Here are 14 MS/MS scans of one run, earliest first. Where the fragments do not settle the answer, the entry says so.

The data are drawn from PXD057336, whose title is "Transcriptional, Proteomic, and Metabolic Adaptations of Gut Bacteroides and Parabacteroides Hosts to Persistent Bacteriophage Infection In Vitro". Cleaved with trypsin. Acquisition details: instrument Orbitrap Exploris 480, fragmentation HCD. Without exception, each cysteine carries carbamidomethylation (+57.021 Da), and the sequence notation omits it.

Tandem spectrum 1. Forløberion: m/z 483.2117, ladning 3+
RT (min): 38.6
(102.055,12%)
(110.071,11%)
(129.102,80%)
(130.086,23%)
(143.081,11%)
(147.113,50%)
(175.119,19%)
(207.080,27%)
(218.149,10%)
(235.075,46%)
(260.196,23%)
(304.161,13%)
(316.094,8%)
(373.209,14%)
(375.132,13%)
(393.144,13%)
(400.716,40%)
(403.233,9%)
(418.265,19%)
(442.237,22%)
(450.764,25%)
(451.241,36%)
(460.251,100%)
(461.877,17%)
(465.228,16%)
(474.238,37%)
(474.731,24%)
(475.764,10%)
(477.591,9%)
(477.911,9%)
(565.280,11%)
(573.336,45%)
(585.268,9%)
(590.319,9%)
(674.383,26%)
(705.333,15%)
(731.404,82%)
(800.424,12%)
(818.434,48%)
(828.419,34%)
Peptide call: MM(ox)DTHDTNLPEK - about even, 50%; M(ox)MDTHDTNLPEK - less likely, 35%
The site of the modification is ambiguous.
Observed mass: 1446.613 Da
Annotation for the first candidate: y1 147.11, y3 373.21, y10²⁺ 585.27, y1-H2O 129.10, y1-NH3 130.09, parent-CH4SO³⁺ 461.88, immonium E 102.06, immonium H 110.07
Likely co-fragmented peptide: M(ox)SGTIGVER/2 at m/z 483.24, with y1 175.12, b2 235.08, y2 304.16, b4 393.14, y3 403.23, y4 460.25, y5 573.34, y6 674.38, y7 731.40, y8 818.43

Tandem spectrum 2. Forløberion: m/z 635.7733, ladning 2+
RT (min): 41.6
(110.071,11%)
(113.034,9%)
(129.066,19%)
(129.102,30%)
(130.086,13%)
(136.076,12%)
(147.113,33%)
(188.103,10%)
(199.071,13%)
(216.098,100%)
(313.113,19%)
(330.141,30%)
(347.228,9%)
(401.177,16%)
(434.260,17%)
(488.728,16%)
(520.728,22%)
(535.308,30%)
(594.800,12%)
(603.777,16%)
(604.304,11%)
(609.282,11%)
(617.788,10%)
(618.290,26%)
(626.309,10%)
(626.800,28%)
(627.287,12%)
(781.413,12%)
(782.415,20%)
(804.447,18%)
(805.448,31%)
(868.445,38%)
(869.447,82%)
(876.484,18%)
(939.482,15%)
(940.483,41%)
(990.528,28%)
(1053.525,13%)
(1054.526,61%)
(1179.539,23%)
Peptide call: TEHM(ox)FFEGEK - highly likely, 90%
Matched intensity: 16%; Observed mass: 1269.532 Da; Stretches of unproven order: T1-E2, H3-F5, F6-E9
Annotation: y1 147.11, y5 609.28, y8²⁺ 520.73, y1-H2O 129.10, y1-NH3 130.09, y8-CH4SO²⁺ 488.73, parent-CH4SO²⁺ 603.78, immonium H 110.07
Likely co-fragmented peptide: TNNASM(ox)VTSSLK/2 at m/z 634.81, with b2 216.10, b3 330.14, y3 347.23, b4 401.18, y4 434.26, y5 535.31, y7 781.41, y8 868.45, y9 939.48, y10 1053.53

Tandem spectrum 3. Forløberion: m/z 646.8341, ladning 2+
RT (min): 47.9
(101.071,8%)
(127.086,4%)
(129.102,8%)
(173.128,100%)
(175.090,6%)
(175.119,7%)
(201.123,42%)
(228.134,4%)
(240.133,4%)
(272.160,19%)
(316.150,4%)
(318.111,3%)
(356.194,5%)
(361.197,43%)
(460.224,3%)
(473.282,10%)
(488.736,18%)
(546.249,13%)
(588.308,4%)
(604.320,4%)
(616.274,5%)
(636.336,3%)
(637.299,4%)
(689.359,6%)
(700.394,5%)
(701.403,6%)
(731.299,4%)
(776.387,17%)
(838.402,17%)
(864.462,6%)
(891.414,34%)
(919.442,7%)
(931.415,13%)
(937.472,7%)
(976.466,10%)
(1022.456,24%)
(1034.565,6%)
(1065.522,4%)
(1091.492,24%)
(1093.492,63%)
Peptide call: LNQVSDVQAYR - highly likely, 90%
Matched intensity: 9%; Taxon: Bacteroides intestinalis; Observed mass: 1291.654 Da; Stretches of unproven order: L1-N2, S5-Y10
Annotation: y1 175.12, y7 838.40, y8 937.47, y9 1065.52, b2 228.13, b3 356.19, immonium Q 101.07
Likely co-fragmented peptide: TVAMDSTDGLQR/2 at m/z 647.31, with b2 201.12, b3 272.16, y4 473.28, y5 588.31, y6 689.36, y7 776.39, y8 891.41, y9 1022.46, y10 1093.49

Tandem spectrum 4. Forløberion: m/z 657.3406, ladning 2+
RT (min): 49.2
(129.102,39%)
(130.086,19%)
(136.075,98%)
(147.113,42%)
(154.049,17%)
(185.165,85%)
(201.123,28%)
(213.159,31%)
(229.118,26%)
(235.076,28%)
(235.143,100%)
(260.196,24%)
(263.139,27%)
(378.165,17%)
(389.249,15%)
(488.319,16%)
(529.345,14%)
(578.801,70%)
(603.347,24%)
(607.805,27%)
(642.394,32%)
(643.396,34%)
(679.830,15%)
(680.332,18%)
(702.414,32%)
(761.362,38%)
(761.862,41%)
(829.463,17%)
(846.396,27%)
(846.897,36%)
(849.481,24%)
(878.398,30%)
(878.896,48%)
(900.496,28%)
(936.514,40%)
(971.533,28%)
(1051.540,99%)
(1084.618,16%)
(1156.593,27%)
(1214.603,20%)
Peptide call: VYDSFVDVNKK - almost certain, 99%
Matched intensity: 46%; Observed mass: 1312.667 Da; Stretches of unproven order: N9-K10
Annotation: y1 147.11, y3 389.25, y4 488.32, y5 603.35, y6 702.41, y7 849.48, y8 936.51, y9 1051.54, y10 1214.60, y10²⁺ 607.81, b2 263.14, b3 378.17, y1-H2O 129.10, y1-NH3 130.09, a2 235.14, immonium Y 136.08

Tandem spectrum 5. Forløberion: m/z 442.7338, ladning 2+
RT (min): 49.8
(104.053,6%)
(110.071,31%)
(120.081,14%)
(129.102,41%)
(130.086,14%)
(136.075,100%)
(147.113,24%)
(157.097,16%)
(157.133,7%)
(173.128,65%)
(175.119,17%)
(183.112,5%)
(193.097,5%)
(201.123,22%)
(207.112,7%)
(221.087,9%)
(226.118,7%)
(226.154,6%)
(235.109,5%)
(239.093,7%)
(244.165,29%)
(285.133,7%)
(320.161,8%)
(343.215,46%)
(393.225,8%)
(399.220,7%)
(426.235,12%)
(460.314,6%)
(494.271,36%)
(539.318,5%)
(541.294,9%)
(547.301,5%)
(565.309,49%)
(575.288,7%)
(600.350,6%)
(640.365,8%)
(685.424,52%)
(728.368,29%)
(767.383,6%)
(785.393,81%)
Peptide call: VGYATAFR - almost certain, 99%
Matched intensity: 51%; Observed mass: 883.453 Da; Stretches of unproven order: A6-F7
Annotation: y1 175.12, y3 393.23, y4 494.27, y5 565.31, y6 728.37, y7 785.39, b2 157.10, b3 320.16, y5-H2O 547.30, y7-H2O 767.38, a2 129.10, internal-YA-CO 207.11, internal-YA 235.11, immonium F 120.08, immonium Y 136.08

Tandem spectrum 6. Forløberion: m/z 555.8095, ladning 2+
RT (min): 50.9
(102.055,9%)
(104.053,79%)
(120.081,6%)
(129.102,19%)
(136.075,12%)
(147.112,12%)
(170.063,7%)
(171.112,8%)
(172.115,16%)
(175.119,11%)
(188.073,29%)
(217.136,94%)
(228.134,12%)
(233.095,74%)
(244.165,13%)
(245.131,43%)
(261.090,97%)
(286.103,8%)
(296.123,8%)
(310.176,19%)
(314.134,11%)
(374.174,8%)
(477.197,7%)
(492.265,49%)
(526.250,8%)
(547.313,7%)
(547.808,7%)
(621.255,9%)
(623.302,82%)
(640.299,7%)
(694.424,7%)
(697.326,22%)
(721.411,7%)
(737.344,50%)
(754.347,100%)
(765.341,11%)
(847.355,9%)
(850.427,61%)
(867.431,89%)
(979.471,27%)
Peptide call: SSEILSHIPK - highly likely, 90%
Matched intensity: 6%; Observed mass: 1109.604 Da; Stretches of unproven order: S1-I4, L5-I8
Annotation: y1 147.11, y2 244.17, y6 694.42, y1-H2O 129.10, b3-H2O 286.10, immonium E 102.06

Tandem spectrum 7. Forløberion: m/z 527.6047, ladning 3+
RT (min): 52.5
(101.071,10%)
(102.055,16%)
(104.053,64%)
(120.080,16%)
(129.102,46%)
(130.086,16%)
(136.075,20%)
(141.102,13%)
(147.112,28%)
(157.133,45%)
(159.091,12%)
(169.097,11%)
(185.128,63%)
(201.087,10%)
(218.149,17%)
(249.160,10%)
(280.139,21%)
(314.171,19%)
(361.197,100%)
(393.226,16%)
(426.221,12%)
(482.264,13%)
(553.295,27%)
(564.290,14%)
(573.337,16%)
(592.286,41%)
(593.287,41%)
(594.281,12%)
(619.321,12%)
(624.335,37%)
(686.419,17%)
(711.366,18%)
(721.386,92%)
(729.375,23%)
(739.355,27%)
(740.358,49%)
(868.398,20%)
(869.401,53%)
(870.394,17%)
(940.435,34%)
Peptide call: ELKEATGMPAATSFK - highly likely, 90%
Matched intensity: 54%; Observed mass: 1579.792 Da; Stretches of unproven order: E1-G7, T12-F14
Annotation: y1 147.11, y4 482.26, y5 553.30, y6 624.34, y7 721.39, y7²⁺ 361.20, b7 729.38, y1-H2O 129.10, y1-NH3 130.09, b7-H2O 711.37, b9-NH3 940.44, b12-NH3²⁺ 592.29, a1 102.06, internal-PA-CO 141.10, internal-PA 169.10, internal-EA 201.09, immonium M 104.05, immonium F 120.08
Likely co-fragmented peptide: AAHLPEQM(ox)IQNIAK/3 at m/z 527.28, with y2 218.15, b3 280.14, b4 393.23, y5 573.34, b6 619.32, y6 686.42

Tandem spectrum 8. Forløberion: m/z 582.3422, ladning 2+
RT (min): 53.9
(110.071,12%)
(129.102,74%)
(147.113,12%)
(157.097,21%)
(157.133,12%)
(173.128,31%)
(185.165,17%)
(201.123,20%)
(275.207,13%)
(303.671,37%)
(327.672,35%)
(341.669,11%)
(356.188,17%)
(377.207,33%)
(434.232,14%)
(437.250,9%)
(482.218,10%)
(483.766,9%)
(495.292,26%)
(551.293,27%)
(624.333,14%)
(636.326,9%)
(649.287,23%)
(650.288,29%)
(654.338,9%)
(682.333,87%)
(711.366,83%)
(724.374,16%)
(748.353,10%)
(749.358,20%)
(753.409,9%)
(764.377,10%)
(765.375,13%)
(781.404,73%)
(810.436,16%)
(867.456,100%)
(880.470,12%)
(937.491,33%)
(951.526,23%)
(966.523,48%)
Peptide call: VIGIYDKLSR - about even, 60%
Observed mass: 1162.670 Da
Annotation: y8 951.53, b9²⁺ 495.29, a2 185.17
Likely co-fragmented peptide: SLVHNMVVGVSEGYKK/3 at m/z 582.98, with y1 147.11, b2 201.12, y2 275.21, b4 437.25, b5 551.29, y5 624.33, b6 682.33, y6 711.37, b7 781.40, y7 810.44, y8 867.46, b8 880.47, b9 937.49, y9 966.52

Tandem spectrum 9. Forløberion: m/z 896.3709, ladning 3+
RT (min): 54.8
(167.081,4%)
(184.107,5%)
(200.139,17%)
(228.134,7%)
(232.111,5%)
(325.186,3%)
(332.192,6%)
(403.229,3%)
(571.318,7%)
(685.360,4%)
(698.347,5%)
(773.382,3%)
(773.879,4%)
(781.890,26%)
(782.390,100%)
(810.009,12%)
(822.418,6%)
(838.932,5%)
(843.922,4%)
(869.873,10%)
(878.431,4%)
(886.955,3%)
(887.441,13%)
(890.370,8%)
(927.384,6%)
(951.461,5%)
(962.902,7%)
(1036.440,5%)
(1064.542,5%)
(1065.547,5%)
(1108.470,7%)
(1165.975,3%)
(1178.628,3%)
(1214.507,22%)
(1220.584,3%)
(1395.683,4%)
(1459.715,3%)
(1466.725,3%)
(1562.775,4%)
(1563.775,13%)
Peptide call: QMPDGSFADGSACGNETASNRPMMR - highly likely, 90%
Matched intensity: 24%; Taxon: Bacteroides intestinalis; Observed mass: 2686.091 Da; Stretches of unproven order: Q1-M2, G5-S6, G10-R25
Annotation: y16²⁺ 869.87, y17²⁺ 927.38, y18²⁺ 962.90, y19²⁺ 1036.44, y21²⁺ 1108.47, y22²⁺ 1165.98, y23²⁺ 1214.51, y23³⁺ 810.01, a2 232.11, parent-H2O³⁺ 890.37
Likely co-fragmented peptide: NLPAGCILEHNPAAGQK/2 at m/z 895.45, with b2 228.13, b3 325.19, y3 332.19, y4 403.23, y6 571.32, y7 685.36, y8 822.42, y9 951.46, y10 1064.54, y15 1562.78

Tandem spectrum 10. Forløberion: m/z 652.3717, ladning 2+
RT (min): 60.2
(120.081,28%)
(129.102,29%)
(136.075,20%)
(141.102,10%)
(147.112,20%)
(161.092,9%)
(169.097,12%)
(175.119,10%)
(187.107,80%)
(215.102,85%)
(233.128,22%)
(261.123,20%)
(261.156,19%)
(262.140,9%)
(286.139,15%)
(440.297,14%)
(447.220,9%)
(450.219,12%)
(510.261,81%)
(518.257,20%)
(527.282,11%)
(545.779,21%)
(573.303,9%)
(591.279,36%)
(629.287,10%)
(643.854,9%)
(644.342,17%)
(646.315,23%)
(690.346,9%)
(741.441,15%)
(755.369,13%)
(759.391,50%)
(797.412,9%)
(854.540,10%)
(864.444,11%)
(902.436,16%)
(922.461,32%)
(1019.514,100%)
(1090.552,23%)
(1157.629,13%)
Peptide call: RALVPGFISTDK - highly likely, 90%
Matched intensity: 17%; Observed mass: 1302.729 Da; Stretches of unproven order: R1-V4, P5-F7, S9-T10
Annotation: y1 147.11, y2 262.14, y4 450.22, y8 864.44, b4 440.30, b7 741.44, b11 1157.63, y1-H2O 129.10, parent-NH3²⁺ 643.85, immonium F 120.08
Likely co-fragmented peptide: DVAPYLQAADNK/2 at m/z 652.83, with b2 215.10, y2 261.16, b3 286.14, y4 447.22, y5 518.26, y6 646.32, y8 922.46, y9 1019.51, y10 1090.55

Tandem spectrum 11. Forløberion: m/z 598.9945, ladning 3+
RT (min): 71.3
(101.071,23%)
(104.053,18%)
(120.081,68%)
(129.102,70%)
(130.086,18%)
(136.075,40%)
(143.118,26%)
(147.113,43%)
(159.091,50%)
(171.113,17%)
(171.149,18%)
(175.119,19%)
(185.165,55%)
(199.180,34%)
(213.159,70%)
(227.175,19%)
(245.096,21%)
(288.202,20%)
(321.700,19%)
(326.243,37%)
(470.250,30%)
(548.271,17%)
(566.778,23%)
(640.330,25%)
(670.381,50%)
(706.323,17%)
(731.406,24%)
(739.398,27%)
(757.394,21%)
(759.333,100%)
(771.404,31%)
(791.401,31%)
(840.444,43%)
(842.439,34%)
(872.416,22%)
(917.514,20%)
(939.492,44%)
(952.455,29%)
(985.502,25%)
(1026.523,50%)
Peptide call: VNKTNIVSPATFFSAAK - highly likely, 90%
Matched intensity: 33%; Observed mass: 1793.962 Da; Stretches of unproven order: V1-I6, T11-A16
Annotation: y1 147.11, y7 771.40, y8 842.44, y9 939.49, y9²⁺ 470.25, y10 1026.52, b6 670.38, y1-H2O 129.10, y1-NH3 130.09, immonium F 120.08

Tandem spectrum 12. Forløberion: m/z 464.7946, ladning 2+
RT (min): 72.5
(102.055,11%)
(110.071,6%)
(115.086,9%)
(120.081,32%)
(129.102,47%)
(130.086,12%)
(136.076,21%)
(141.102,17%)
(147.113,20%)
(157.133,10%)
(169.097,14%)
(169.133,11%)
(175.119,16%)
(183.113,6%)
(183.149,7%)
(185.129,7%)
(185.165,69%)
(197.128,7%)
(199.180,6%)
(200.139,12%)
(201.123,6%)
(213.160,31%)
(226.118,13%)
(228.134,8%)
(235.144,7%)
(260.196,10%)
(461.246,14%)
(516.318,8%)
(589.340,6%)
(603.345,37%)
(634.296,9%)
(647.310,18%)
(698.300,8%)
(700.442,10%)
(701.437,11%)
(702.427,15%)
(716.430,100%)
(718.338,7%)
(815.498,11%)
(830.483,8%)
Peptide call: LVLSEVLR - almost certain, 99%
Matched intensity: 44%; Observed mass: 927.575 Da; Stretches of unproven order: E5-L7
Annotation: y1 175.12, y4 516.32, y5 603.35, y6 716.43, y7 815.50, b2 213.16, a2 185.17, internal-LS-H2O 183.11, internal-LS 201.12, immonium E 102.06

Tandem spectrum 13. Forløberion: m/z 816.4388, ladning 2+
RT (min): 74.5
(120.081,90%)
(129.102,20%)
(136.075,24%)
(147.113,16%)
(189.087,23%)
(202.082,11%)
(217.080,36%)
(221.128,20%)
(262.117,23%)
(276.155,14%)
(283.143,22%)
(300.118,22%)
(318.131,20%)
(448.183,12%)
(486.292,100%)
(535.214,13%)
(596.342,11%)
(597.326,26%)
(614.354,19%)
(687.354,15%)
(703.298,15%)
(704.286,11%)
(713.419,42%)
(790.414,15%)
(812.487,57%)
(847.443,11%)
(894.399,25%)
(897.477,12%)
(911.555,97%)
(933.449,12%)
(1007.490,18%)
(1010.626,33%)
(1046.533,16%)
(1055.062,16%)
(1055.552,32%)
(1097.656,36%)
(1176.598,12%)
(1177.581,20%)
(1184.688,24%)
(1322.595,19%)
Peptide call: ADFNSSVVVVQPIEK - almost certain, 99%
Matched intensity: 63%; Taxon: Bacteroides intestinalis; Observed mass: 1630.863 Da; Stretches of unproven order: A1-N4, P12-I13
Annotation: y1 147.11, y2 276.16, y4 486.29, y5 614.35, y6 713.42, y7 812.49, y8 911.56, y9 1010.63, y10 1097.66, y11 1184.69, b4 448.18, b5 535.21, y1-H2O 129.10, y5-H2O 596.34, y5-NH3 597.33, b7-H2O 703.30, b7-NH3 704.29, internal-NS 202.08, internal-FN 262.12, immonium F 120.08

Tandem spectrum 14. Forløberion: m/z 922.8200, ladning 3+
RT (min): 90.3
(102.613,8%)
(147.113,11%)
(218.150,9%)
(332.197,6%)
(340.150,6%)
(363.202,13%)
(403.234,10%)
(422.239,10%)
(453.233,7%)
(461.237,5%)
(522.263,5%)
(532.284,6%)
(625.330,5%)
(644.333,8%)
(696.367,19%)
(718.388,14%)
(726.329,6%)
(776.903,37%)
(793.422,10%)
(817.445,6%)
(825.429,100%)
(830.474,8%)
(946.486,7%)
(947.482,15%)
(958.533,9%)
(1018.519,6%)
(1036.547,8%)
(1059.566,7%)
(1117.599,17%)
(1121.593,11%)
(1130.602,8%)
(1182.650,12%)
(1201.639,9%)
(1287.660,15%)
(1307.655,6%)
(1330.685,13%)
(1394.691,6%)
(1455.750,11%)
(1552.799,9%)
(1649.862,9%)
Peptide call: VSAAAPAGAPGAPVPPPAPTAAPEFLAGDAK - highly likely, 90%
Matched intensity: 63%; Taxon: Bacteroides intestinalis; Observed mass: 2765.438 Da; Stretches of unproven order: V1-G8, G11-V14, P17-A18, P19-A22, P23-L26, A27-D29
Annotation: y1 147.11, y2 218.15, y5 461.24, y9 947.48, y13 1287.66, y13²⁺ 644.33, y15 1455.75, y16 1552.80, y16²⁺ 776.90, y17 1649.86, y17²⁺ 825.43, b8 625.33, b9 696.37, b10 793.42, b14 1117.60, internal-FLA 332.20, internal-PPPA 363.20, internal-PGAPV 422.24